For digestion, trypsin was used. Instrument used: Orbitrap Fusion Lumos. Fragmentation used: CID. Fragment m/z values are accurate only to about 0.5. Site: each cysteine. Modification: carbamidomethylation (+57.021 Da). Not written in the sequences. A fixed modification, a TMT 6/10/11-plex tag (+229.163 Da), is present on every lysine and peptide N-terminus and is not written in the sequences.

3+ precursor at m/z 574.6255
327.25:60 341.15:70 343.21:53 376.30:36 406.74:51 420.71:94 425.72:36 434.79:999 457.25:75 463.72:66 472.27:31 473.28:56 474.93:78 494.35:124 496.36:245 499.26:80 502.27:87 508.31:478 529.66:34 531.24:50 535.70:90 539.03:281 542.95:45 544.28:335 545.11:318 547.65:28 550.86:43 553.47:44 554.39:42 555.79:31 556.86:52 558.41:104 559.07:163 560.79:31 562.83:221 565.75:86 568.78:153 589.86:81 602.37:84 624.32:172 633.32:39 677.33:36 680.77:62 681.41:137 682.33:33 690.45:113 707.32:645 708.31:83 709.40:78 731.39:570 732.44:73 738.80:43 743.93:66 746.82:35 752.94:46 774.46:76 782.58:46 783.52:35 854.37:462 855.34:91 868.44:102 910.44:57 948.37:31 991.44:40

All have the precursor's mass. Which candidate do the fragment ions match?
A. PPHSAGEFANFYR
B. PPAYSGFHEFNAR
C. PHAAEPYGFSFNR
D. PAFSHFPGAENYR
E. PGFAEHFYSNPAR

E, namely PGFAEHFYSNPAR.

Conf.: 0.99
Identified fragments: 327.25 -> b1, 343.21 -> y3, 434.79 -> b6++, 457.25 -> y4, 496.36 -> y8++, 499.26 -> b7-H2O++, 508.31 -> b7++, 531.24 -> b3, 544.28 -> y5, 560.79 -> y9++, 568.78 -> precursor-H2O+++, 589.86 -> b8++, 602.37 -> b4, 624.32 -> b9-H2O++, 633.32 -> b9++, 681.41 -> b10-H2O++, 690.45 -> b10++, 707.32 -> y6, 708.31 -> y6 isotope, 731.39 -> b5, 732.44 -> b5 isotope, 738.80 -> b11++, 774.46 -> b12++, 854.37 -> y7, 855.34 -> y7 isotope, 868.44 -> b6, 991.44 -> y8